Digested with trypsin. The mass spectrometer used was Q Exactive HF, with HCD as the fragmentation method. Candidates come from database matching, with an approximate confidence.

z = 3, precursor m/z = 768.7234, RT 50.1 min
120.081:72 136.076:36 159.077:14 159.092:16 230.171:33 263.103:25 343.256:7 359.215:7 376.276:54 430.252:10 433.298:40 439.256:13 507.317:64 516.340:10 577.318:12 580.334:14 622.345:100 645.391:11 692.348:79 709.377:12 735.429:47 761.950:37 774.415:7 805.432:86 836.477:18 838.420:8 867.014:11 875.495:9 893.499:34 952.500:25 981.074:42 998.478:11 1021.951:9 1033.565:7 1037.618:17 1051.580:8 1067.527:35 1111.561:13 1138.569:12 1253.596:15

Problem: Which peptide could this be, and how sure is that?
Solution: (+229.16)-EAFDLFDADGTGTIDMK(+229.16)
Certainty: 99%

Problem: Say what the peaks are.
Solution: F immonium = 120.081, internal GT = 159.077, intact tag = 230.171, internal FD = 263.103, b1 = 359.215, y1 = 376.276, b2 = 430.252, y2 = 507.317, b3 = 577.318, y3 = 622.345, b4 = 692.348, y4 = 735.429, b5 = 805.432, y5 = 836.477, y6-H2O = 875.495, y6 = 893.499, b6 = 952.500, y8-H2O = 1033.565, b7 = 1067.527, b8 = 1138.569, b9 = 1253.596

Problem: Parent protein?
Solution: Centrin 2 (Cetn2, G3V9W0), residues 198 to 214.

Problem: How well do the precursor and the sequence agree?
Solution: Calc. m/z 768.7205, error +3.8 ppm.